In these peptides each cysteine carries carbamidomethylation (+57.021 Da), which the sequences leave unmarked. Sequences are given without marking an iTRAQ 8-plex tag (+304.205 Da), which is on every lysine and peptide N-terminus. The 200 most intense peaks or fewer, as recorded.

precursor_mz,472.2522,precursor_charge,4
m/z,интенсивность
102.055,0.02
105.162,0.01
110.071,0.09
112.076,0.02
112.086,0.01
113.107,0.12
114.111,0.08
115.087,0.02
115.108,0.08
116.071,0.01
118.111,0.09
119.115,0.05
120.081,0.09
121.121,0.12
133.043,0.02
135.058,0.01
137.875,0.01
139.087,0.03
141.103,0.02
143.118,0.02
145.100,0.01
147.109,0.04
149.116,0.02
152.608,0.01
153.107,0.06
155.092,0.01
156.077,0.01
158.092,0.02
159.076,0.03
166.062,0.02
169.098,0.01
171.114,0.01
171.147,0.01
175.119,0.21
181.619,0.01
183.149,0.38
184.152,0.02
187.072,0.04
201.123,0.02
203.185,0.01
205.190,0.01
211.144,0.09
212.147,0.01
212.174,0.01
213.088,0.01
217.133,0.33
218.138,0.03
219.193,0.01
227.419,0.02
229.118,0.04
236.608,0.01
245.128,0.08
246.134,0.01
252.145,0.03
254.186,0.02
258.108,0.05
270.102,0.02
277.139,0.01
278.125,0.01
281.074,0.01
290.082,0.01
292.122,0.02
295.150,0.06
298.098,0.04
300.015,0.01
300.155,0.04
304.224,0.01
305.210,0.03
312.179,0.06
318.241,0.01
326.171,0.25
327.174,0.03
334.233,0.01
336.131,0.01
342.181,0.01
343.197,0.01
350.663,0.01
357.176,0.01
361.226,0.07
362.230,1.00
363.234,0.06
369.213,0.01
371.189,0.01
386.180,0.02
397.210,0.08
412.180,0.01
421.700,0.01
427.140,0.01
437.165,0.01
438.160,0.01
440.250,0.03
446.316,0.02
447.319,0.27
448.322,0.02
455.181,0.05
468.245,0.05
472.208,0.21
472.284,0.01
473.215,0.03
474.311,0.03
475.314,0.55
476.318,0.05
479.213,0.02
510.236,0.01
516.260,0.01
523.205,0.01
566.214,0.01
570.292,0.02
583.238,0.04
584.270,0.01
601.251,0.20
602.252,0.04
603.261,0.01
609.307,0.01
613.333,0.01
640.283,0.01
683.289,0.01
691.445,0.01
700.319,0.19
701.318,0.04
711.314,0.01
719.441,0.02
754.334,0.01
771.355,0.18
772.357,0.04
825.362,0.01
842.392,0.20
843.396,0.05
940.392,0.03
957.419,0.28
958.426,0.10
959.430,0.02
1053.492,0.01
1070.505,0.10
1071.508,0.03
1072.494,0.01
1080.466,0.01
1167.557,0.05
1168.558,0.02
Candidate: GIPFPLDAAVECHR
P(correct): 99%
Molecular formula: C77[13C]7H132N23[15N]O23S; Calculated monoisotopic mass: 1884.9823 Da; Matched intensity: 85%; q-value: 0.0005; Order taken from the database: P3-F4
Labelled peaks:
ion	m/z
Imm-E	102.055
Imm-H	110.071
Imm-R-NH3	112.086
tag reporter	113.107
tag reporter	114.111
tag reporter	115.108
tag reporter	118.111
tag reporter	119.115
tag reporter	121.121
Imm-C(cam)	133.043
int. AV-CO	143.118
y1-NH3	158.092
int. DA-CO	159.076
int. AV	171.114
y1	175.119
int. IP-CO	183.149
int. IP-CO 13C	184.152
int. DA	187.072
int. LD-CO	201.123
int. IP	211.144
int. IP 13C	212.147
int. PF-CO	217.133
int. PF-CO 13C	218.138
int. LD	229.118
y3^2+	236.608
int. PF	245.128
int. PF 13C	246.134
int. DAA	258.108
int. CH-CO	270.102
int. EC	290.082
y4-H2O^2+	292.122
y2-NH3	295.150
int. CH	298.098
int. LDA	300.155
intact tag	305.210
y2	312.179
int. PLD	326.171
int. PLD 13C	327.174
int. PFP	342.181
y5^2+	350.663
int. DAAV	357.176
b1	362.230
b1 13C	363.234
int. LDAA	371.189
y6^2+	386.180
int. PLDA	397.210
y7^2+	421.700
int. ECH	427.140
a2	447.319
a2 13C	448.322
y3-NH3	455.181
int. PLDAA	468.245
b2	475.314
b2 13C	476.318
y8^2+	479.213
int. PFPLD	570.292
y4-H2O	583.238
y4	601.251
y4 13C	602.252
y4 13C2	603.261
y5-NH3	683.289
a4	691.445
y5	700.319
y5 13C	701.318
b4	719.441
y6-NH3	754.334
y6	771.355
y6 13C	772.357
y7-NH3	825.362
y7	842.392
y7 13C	843.396
y8-NH3	940.392
y8	957.419
y8 13C	958.426
y8 13C2	959.430
y9	1070.505
y9 13C	1071.508
y10	1167.557
y10 13C	1168.558

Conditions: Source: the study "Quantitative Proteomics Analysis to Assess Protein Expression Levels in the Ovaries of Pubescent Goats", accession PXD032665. The analysed material came from Capra hircus. Recorded for this sample: strain: Anhui white goat; material: ovary; itraq mix: prepubertal and pubertal ovaries. Digestion protease: trypsin. Instrument: Q Exactive HF.